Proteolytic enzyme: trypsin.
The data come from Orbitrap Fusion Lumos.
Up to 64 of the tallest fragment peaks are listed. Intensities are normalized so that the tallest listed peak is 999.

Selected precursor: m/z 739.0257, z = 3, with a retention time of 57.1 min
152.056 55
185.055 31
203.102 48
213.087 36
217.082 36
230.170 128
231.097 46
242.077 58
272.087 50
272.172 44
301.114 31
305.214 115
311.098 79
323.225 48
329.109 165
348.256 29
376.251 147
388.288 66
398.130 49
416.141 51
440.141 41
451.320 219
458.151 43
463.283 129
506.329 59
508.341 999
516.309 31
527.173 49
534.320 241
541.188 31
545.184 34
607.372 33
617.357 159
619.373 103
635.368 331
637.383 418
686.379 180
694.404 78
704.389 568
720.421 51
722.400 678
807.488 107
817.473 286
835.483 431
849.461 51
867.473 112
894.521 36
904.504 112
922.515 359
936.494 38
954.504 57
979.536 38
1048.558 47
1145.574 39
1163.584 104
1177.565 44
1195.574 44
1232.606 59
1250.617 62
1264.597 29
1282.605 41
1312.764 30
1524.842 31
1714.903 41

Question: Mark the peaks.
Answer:
508.341,y2+
722.400,b5+
704.389,b5-H2O+
835.483,b6+
637.383,y3+
922.515,b7+
635.368,b4+
817.473,b6-H2O+
534.320,b3+
451.320,y1+
617.357,b4-H2O+
376.251,b1+
463.283,b2+
305.214,intact tag
867.473,y5+
904.504,b7-H2O+
807.488,a6+
1163.584,b10-H3PO4+
619.373,y3-H2O+
694.404,a5+
1250.617,b11-H3PO4+
506.329,a3+
954.504,y6+
720.421,y4-H2O+
849.461,y5-H2O+
203.102,internal ET-CO
1048.558,b9-H3PO4+
231.097,internal ET
1195.574,y9-H3PO4+
1282.605,y10-H3PO4+
979.536,b8+
936.494,y6-H2O+
213.087,internal ET-H2O
217.082,internal SE
894.521,a7+
607.372,a4+
516.309,b3-H2O+
348.256,a1+

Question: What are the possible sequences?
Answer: (tmtpro)-ASATSLSGS(ph)DSETEGK(tmtpro)
Probability correct: 0.95

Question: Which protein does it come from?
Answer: Cap-specific mRNA (nucleoside-2'-O-)-methyltransferase 1 (Cmtr1, Q9DBC3), residues 44 to 59 (not unique: other genes encoding it, 2).

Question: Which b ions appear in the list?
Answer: b1, b2, b3, b4, b5, b6, b7 and b8.

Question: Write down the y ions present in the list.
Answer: y1, y2, y3, y5 and y6.